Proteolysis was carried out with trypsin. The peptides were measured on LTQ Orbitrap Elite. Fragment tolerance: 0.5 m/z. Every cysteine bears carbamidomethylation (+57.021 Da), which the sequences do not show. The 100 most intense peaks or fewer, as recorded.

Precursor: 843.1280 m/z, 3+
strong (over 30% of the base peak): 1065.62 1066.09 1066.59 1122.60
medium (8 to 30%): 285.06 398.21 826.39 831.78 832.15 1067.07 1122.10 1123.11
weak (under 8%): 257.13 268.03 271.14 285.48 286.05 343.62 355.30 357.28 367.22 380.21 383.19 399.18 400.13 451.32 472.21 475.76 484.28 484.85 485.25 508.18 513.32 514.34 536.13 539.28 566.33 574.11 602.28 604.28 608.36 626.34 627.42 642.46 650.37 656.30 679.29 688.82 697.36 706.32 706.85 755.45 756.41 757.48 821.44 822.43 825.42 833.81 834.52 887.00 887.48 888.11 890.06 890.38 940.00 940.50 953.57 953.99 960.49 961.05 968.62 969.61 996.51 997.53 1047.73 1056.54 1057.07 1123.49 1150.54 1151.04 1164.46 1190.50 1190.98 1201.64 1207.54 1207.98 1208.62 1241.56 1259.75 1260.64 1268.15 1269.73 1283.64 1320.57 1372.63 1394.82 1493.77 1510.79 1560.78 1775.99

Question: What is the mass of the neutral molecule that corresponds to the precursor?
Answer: The neutral mass is 2526.362 Da, from (m/z − 1.00728) × 3.

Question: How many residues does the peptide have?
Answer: Residues: 22.

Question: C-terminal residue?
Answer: The residue is lysine (K).

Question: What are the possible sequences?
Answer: FHLPLFPTTTIGSFPQTPEIRK
Confidence in the match: 99%
Lower-ranked matches: none close

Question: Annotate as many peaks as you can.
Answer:
1065.62	y19^2+
1122.60	y20^2+
398.21	b3
285.06	b2
399.18	b3 M+1
834.52	b7-18
887.48	y16^2+
968.62	y8
953.57	b8
960.49	y17^2+
706.85	b13^2+
755.45	b6
380.21	b3-18
969.61	y8 M+1
1047.73	b19-18^2+

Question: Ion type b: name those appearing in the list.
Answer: b2, b3, b6, b8 and b13.

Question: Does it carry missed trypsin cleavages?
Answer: Missed cleavage count: 1; located after R21.

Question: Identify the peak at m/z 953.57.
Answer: That peak, m/z 953.57, is b8: the first 8 residues (FHLPLFPT), charge 1+.